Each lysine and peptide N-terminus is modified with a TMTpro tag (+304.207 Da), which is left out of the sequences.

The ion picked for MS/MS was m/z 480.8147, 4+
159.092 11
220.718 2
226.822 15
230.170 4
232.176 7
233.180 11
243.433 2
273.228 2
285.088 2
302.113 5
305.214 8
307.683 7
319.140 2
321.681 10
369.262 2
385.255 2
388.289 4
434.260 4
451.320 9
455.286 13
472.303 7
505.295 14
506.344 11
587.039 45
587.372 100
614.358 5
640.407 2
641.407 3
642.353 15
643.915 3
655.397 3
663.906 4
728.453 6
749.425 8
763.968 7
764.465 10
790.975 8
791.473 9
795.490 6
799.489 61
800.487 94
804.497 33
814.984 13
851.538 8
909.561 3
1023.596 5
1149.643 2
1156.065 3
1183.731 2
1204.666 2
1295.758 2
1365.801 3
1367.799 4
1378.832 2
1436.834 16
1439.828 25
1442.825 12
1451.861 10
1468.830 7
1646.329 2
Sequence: KGDAGKK
Est. probability: 85%
Other candidates: other [15%]
Mods: only the fixed ones
Molecular formula: C61[13C]28H154N14[15N]8O22
Error: -0.7 ppm
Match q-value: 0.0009
Neutral mass: 1919.230 Da
Order taken from the database: G2-D3, A4-K6
Interpreted peaks: [(455.286, "b3²⁺"), (506.344, "y4²⁺"), (451.320, "y1"), (305.214, "whole tag"), (909.561, "b3"), (369.262, "b1²⁺"), (1183.731, "y6")]

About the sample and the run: The sample was digested using trypsin. Instrument for these spectra: Orbitrap Fusion Lumos.